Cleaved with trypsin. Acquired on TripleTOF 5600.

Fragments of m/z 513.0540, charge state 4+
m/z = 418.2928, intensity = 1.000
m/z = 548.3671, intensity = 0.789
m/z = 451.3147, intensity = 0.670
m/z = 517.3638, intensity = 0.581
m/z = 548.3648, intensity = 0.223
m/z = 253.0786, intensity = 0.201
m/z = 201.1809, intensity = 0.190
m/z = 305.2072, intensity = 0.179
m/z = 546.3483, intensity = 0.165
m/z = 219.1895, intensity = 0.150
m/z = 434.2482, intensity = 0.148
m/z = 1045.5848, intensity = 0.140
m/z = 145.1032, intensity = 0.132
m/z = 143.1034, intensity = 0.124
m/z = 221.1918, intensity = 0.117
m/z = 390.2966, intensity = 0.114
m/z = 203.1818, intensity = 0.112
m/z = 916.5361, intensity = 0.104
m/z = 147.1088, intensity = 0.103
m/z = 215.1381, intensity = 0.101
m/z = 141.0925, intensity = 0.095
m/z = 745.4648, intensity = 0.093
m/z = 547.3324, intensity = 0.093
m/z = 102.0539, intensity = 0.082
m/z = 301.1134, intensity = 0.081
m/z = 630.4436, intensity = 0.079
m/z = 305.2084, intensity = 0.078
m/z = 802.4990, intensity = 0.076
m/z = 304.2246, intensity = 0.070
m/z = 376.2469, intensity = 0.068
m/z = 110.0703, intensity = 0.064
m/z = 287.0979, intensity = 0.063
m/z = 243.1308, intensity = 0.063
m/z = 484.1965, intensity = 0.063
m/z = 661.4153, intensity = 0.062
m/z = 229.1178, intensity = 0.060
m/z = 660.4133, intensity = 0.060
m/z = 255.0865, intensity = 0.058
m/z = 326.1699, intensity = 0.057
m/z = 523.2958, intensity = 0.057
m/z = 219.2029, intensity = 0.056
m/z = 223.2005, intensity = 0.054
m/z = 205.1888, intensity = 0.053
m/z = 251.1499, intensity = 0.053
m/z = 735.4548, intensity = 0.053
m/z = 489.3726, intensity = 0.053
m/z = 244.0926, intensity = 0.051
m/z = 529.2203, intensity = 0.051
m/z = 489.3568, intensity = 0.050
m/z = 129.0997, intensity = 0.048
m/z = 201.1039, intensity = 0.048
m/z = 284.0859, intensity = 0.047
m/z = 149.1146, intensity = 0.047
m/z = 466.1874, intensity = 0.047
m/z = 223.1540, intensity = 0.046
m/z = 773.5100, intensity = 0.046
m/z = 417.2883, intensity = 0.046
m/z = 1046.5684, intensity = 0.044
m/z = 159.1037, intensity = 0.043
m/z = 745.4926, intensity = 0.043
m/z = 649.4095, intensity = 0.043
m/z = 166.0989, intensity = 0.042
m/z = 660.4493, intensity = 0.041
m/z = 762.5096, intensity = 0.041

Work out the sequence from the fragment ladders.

The precursor is at m/z 513.0540, its charge is 4+, and its neutral mass is 2048.187 Da.

y series, read from the C-terminus, starting from water plus a proton (19.018):
y1 451.3147: +432.2969 = K(+304.21)
y2 548.3671: +97.0524 = P
y3 649.4095: +101.0424 = T
y4 762.5096: +113.1001 = L/I
Going from the last y ion to the whole peptide (MH+): 1286.68 = residues left unassigned

b series, read from the N-terminus, starting from a proton (1.007):
b1 418.2928: +417.2855 = L/I with the terminal +304.21
b2 517.3638: +99.0710 = V
b3 630.4436: +113.0798 = L/I
b4 745.4648: +115.0212 = D
b5 802.4990: +57.0342 = G
b6 916.5361: +114.0371 = N
b7 1045.5848: +129.0487 = E

The complement of y 762.5096 lies 242.11 from b 1045.5848: a gap that may be E + L/I, or N + Q (this step gives no order)

These singly charged ions give only part of the sequence: [iTRAQ8plex]-LVLDGNE(242.11 Da)LTPK[iTRAQ8plex]. L = Leu or Ile.

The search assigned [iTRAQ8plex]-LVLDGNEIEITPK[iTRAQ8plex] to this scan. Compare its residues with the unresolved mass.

The gap of 242.11 is IE, calculated 242.127.
The whole peptide comes to 2048.198 Da, against 2048.187 measured.

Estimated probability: 0.99
Fragment assignments: [(451.31, "y1"), (548.37, "y2"), (649.41, "y3"), (762.51, "y4"), (418.29, "b1"), (517.36, "b2"), (630.44, "b3"), (745.46, "b4"), (802.50, "b5"), (916.54, "b6"), (1045.58, "b7"), (390.30, "a1"), (489.37, "a2"), (215.14, "int IT"), (229.12, "int LD"), (243.13, "int EI"), (244.09, "int NE"), (287.10, "int DGN"), (301.11, "int GNE"), (102.05, "immonium E"), (305.21, "cleaved tag")]